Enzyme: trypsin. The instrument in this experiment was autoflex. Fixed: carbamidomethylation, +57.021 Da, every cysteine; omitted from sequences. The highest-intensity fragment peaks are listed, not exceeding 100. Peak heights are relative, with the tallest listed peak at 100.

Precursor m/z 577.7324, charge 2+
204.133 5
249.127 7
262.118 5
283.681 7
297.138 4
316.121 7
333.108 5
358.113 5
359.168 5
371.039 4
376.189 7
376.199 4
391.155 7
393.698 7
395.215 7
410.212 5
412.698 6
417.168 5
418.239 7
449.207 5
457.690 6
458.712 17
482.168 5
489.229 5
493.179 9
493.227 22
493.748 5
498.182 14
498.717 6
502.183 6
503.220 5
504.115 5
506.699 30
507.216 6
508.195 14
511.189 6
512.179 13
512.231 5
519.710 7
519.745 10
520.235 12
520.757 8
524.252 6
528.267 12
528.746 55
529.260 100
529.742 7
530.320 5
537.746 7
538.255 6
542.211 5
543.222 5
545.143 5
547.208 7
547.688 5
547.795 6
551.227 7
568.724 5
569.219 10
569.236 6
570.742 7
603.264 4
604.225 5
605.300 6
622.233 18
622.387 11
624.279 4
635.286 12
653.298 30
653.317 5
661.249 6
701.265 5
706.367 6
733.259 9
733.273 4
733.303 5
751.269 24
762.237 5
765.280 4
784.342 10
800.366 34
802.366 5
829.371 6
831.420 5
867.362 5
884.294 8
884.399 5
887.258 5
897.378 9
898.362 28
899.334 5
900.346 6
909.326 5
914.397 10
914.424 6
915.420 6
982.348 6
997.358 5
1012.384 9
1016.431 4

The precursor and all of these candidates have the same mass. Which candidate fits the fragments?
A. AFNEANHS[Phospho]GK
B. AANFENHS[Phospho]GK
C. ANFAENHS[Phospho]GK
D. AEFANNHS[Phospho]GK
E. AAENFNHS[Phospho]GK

B - AANFENHS[Phospho]GK. A count of matched b and y ions gives 5 for A, 9 for B, 6 for C, 5 for D and 7 for E.

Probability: 0.99
Matched peaks: 204.133 y2 | 508.195 y4 | 622.233 y5 | 751.269 y6 | 898.362 y7 | 1012.384 y8 | 506.699 y8++ | 542.211 y9++ | 784.342 b7 | 410.212 y4-H3PO4 | 524.252 y5-H3PO4 | 604.225 y5-H2O | 653.298 y6-H3PO4 | 733.273 y6-H2O | 800.366 y7-H3PO4 | 914.424 y8-H3PO4 | 498.182 y8-NH3++ | 493.227 y9-H3PO4++ | 528.746 p-H3PO4++ | 568.724 p-H2O++ | 569.219 p-NH3++ | 915.420 y8-H3PO4 isotope